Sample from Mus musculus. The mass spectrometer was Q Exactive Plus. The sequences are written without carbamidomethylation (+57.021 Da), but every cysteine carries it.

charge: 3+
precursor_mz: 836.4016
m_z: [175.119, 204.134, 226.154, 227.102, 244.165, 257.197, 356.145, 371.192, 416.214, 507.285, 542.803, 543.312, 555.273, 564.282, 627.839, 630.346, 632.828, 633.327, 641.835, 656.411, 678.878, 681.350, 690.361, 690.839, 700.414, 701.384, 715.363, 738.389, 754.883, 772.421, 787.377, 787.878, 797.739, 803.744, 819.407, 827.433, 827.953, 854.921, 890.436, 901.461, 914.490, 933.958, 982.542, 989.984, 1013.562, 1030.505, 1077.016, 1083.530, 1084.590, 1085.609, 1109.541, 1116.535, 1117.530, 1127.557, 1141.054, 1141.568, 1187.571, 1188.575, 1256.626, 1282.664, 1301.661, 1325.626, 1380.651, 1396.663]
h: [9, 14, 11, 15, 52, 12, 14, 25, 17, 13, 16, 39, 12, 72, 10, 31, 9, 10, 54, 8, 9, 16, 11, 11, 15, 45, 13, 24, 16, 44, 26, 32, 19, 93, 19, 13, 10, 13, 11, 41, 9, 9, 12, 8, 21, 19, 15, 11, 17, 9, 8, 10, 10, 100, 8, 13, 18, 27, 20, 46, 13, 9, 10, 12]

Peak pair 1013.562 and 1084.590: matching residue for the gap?
Gap 71.028: alanine (A), residue mass 71.037.

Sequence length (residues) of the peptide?
Length: 23 residues.

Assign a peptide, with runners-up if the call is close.
#1 KKSSPKEEVAS[+79.9663]EPEEAASPTTPK - almost certain, 99%

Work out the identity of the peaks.
y2 244.165
y5 543.312
y6 630.346
y7 701.384
y8 772.421
y9 901.461
y10 1030.505
y11 1127.557
y11^2 564.282
b2 257.197
b6 656.411
b8 914.490
b9 1013.562
b9^2 507.285
b10 1084.590
b10^2 542.803
b12 1380.651
y2-H2O 226.154
y11-H2O 1109.541
y11-H2O^2 555.273
y13-H3PO4 1325.626
y14-H3PO4 1396.663
y19-H3PO4^2 989.984
y21-H3PO4^2 1077.016
y22-H3PO4^2 1141.054
b12-H3PO4 1282.664
b12-H3PO4^2 641.835
b13-H3PO4^2 690.361
b14-H3PO4^2 754.883
b15-H3PO4^2 819.407
b16-H3PO4^2 854.921
b17-H3PO4^2 890.436
b18-H3PO4^2 933.958
b21-H3PO4^2 1083.530
precursor-H3PO4^3 803.744
internal EP 227.102
internal EPE 356.145
b10+i 1085.609
y22-H3PO4^2+i 1141.568

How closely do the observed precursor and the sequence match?
Against the calculated m/z of 836.4019, the error is -0.4 ppm.